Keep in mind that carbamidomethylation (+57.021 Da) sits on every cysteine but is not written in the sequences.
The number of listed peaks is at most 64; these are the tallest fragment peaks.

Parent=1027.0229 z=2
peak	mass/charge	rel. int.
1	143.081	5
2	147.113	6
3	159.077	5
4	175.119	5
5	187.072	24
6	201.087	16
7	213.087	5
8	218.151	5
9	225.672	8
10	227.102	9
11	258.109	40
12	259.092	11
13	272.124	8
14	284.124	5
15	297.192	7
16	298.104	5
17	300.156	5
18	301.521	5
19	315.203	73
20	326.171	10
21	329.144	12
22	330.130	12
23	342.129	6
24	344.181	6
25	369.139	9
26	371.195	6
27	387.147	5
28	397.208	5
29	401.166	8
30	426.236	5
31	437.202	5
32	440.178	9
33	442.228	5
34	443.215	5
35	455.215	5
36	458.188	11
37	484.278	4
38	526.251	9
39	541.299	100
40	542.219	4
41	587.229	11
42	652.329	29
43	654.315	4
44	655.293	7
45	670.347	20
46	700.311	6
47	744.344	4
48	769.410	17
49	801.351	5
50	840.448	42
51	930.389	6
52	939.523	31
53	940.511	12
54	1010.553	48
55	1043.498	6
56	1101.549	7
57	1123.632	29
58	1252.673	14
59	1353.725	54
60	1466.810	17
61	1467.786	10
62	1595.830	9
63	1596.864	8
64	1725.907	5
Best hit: GEAAEEITEIAVAVEPEPAK, 0.99
Elemental formula: C89H145N21O34
Theoretical neutral mass: 2052.0263 Da
Intensity explained: 83%
Backbone bonds with an ion: 17 of 19
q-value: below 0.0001
Measured neutral mass: 2052.031 Da
Identified fragments: 143.08: internal-AA; 147.11: y1; 159.08: a2; 187.07: b2; 201.09: internal-EA; 218.15: y2; 227.10: internal-EP; 258.11: b3; 259.09: internal-EE; 272.12: internal-EAA; 297.19: y3-18; 300.16: internal-AVE; 315.20: y3; 326.17: internal-VEP; 329.14: b4; 330.13: internal-AEE; 344.18: internal-EIT; 397.21: internal-AVEP; 401.17: internal-EAAE; 426.24: y4-18; 440.18: b5-18; 443.22: internal-AEEI; 455.22: internal-VEPE; 458.19: b5; 541.30: y5; 587.23: b6; 652.33: y6-18; 670.35: y6; 700.31: b7; 769.41: y7; 801.35: b8; 840.45: y8; 939.52: y9; 1010.55: y10; 1043.50: b10; 1123.63: y11; 1252.67: y12; 1353.73: y13; 1466.81: y14; 1595.83: y15

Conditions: The analysed material came from Streptomyces peucetius subsp. caesius. The proteins underwent trypsin digestion. Tandem mass spectra were obtained on Q Exactive HF by means of HCD fragmentation.